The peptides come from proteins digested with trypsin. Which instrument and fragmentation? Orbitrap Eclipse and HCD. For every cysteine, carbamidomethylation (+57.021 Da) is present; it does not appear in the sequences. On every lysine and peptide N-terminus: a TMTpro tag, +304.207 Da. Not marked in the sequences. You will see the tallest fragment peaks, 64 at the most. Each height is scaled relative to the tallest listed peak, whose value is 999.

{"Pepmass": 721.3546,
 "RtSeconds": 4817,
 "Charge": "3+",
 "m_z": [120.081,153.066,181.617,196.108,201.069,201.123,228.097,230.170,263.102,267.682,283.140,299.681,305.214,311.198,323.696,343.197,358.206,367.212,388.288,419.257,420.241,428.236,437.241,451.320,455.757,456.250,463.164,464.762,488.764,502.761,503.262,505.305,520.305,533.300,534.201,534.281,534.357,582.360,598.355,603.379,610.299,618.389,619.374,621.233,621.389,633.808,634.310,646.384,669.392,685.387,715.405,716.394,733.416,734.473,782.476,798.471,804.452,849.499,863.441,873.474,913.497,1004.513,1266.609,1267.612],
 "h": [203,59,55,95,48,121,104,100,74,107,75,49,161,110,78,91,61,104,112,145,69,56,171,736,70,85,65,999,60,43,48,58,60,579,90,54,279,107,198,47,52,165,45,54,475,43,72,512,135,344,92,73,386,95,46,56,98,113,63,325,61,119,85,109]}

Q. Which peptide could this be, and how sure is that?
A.
- NNLSAS(ph)MFDLSM(ox)K (prob. 99%)

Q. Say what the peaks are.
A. 120.081 -> immonium F; 201.123 -> int LS; 263.102 -> int FD; 267.682 -> y2-CH4SO^2; 299.681 -> y2^2; 305.214 -> whole tag; 311.198 -> y3-CH4SO^2; 343.197 -> y3^2; 419.257 -> b1; 451.320 -> y1; 505.305 -> a2; 533.300 -> b2; 534.357 -> y2-CH4SO; 598.355 -> y2; 618.389 -> a3; 621.389 -> y3-CH4SO; 646.384 -> b3; 685.387 -> y3; 715.405 -> b4-H2O; 716.394 -> b4-NH3; 733.416 -> b4; 734.473 -> y4-CH4SO; 798.471 -> y4; 804.452 -> b5; 849.499 -> y5-CH4SO; 873.474 -> b6-H3PO4; 913.497 -> y5; 1004.513 -> b7-H3PO4; 1266.609 -> b9-H3PO4; 1267.612 -> b9-H3PO4+i